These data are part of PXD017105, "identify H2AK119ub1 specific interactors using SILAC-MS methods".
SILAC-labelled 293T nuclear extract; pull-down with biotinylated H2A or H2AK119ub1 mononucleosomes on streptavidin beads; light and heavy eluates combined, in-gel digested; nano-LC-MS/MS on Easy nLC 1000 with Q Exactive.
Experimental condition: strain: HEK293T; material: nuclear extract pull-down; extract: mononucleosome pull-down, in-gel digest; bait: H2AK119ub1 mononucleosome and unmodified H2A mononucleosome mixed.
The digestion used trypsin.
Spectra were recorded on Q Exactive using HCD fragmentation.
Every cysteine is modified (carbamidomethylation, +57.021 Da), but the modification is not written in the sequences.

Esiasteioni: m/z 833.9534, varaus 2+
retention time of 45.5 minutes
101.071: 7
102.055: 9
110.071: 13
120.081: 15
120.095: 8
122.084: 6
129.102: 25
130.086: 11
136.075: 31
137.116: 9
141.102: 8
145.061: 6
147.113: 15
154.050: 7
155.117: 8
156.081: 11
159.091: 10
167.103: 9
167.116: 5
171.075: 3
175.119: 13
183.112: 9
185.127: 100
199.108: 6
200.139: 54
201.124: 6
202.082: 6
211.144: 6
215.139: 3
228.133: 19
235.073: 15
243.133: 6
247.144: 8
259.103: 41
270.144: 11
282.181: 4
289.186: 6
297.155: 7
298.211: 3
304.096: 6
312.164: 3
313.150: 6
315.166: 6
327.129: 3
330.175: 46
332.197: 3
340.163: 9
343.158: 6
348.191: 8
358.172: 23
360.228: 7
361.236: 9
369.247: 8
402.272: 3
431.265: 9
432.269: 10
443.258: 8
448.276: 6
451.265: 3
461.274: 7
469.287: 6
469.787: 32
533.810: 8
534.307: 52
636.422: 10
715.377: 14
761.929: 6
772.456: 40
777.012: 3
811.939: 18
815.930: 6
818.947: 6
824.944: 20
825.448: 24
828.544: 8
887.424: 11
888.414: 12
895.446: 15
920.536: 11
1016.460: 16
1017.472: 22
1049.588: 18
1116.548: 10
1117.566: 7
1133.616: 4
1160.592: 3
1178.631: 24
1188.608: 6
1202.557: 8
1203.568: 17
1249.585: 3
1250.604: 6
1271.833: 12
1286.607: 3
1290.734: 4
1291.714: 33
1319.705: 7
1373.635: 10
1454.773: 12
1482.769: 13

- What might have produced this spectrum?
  {"SGGGVLEER[Label:13C(6)15N(4)]PLTLYR[Label:13C(6)15N(4)]": "99%"}

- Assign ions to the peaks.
  102.055 Imm-E, 136.075 Imm-Y, 145.061 b2, 167.116 y1-H2O, 185.127 y1, 202.082 b3, 211.144 PL internal, 215.139 LT internal, 243.133 LE internal, 259.103 b4, 330.175 a5, 340.163 b5-H2O, 348.191 y2, 358.172 b5, 461.274 y3, 469.787 y7++, 534.307 y8++, 761.929 y13++, 772.456 y6, 824.944 precursor-H2O++, 825.448 precursor-NH3++, 895.446 b9, 1049.588 y8-H2O, 1178.631 y9-H2O, 1291.714 y10-H2O, 1319.705 b13, 1482.769 b14